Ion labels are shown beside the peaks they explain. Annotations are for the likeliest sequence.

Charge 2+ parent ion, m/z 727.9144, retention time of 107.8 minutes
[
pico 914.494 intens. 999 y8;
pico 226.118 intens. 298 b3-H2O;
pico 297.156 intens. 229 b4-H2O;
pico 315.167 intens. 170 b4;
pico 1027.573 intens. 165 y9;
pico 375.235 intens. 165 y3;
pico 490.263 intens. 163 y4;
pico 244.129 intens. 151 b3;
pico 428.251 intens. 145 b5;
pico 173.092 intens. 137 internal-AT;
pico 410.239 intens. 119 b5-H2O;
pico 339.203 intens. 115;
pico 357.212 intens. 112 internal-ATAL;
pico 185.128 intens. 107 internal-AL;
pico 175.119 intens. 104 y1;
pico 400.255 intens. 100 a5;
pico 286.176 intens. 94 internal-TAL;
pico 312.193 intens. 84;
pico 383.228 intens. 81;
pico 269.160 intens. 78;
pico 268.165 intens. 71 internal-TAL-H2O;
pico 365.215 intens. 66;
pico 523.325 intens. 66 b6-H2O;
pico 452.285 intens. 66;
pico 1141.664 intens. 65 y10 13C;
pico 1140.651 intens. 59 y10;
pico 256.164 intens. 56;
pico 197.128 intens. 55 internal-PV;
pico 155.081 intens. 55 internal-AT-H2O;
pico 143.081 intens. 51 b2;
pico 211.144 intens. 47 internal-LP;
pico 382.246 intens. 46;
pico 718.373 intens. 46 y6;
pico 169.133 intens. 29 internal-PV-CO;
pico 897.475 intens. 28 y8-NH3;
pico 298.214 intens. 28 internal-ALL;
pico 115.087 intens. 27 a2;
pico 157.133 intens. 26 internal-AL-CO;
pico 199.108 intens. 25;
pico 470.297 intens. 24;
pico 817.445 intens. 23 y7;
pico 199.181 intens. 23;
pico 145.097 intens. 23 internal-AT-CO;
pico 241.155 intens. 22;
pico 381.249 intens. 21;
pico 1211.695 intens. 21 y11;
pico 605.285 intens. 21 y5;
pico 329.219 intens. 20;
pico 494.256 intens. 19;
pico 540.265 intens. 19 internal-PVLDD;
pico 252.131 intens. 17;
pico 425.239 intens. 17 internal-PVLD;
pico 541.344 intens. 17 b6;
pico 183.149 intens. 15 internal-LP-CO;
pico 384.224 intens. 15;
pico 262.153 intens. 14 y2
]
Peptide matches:
- AATALLPVLDDLSR (prob. 99%)
Elemental formula: C64H111N17O21
Monoisotopic mass: 1453.8140 Da
Mass error: +0.1 ppm
Matched intensity: 84%
Bonds covered: 12 of 13
Order not shown by the fragments: none

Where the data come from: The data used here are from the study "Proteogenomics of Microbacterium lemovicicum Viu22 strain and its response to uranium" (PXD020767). Sample organism: Microbacterium sp. LEw-1055. Sample conditions: strain: Viu22. Cleavage enzyme: trypsin. MS used: Q Exactive HF.